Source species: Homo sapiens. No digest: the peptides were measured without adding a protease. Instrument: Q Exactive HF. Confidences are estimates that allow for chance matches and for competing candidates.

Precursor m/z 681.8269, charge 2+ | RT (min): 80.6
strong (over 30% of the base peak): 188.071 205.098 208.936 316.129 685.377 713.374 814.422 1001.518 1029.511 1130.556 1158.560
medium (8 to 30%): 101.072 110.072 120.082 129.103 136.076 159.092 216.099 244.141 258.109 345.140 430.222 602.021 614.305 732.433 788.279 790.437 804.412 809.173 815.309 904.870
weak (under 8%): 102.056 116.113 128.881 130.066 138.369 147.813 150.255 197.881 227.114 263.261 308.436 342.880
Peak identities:
* 205.098 = y1 +W
* 244.141 = b2 +SR
* 430.222 = b3 +W
* 614.305 = b5 +PS
* 713.374 = b6 +V
* 814.422 = b7 +T
* 1029.511 = b9 +SQ
* 1158.560 = b10 +E
* 316.129 = y2-H2O
* 227.114 = b2-NH3
* 685.377 = a6
* 1001.518 = a9
* 1130.556 = a10
* 216.099 = internal SQ
* 258.109 = internal QE
* 345.140 = internal SQE
* 101.072 = immonium Q
* 102.056 = immonium E
* 159.092 = immonium W
Ranked matches:
  SRWPSVTSQEW [high, 99%]
Chemical formula: C61H87N17O19
Monoisotopic mass: 1361.6364 Da
Explained intensity: 65%
Backbone bonds with an ion: 7 of 10
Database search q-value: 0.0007
Species: Homo sapiens
Measured neutral mass: 1361.639 Da
Stretches of unproven order: S1-R2, P4-S5, S8-Q9